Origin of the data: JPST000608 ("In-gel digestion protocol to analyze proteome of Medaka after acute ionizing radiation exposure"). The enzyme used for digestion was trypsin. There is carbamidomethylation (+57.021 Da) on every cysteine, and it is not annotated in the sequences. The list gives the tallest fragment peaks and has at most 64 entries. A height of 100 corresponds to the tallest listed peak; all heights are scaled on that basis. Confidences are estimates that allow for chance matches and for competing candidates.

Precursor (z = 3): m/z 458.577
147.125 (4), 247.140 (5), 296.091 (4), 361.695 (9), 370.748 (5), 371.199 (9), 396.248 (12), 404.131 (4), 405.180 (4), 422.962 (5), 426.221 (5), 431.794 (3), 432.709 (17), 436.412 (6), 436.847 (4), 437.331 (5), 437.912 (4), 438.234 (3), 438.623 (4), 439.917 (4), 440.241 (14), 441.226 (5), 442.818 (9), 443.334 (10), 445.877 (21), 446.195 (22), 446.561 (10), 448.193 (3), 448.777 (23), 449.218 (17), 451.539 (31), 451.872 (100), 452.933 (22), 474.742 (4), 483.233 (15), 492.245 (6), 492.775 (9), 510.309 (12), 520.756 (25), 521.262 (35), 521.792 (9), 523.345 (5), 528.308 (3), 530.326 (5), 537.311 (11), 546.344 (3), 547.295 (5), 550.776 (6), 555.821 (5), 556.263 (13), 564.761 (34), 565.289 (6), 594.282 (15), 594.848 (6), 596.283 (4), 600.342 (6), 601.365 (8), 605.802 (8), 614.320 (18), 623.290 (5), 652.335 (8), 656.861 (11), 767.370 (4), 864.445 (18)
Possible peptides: {"RKPQPDENYVK": 0.99}
Mods: none; Monoisotopic mass: 1372.7099 Da; Matched intensity: 21%; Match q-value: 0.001; Precursor neutral mass: 1372.709 Da; Order not fixed by the main ion series: R1-Q4
Peaks accounted for: b4-NH3^2 (247.14), b6^2 (361.70), b7^2 (426.22), y7^2 (432.71), b8-NH3^2 (474.74), b8^2 (483.23), b4 (510.31), b9-NH3^2 (556.26), b9^2 (564.76), b10-NH3^2 (605.80), b10^2 (614.32), y5 (652.34), y6 (767.37)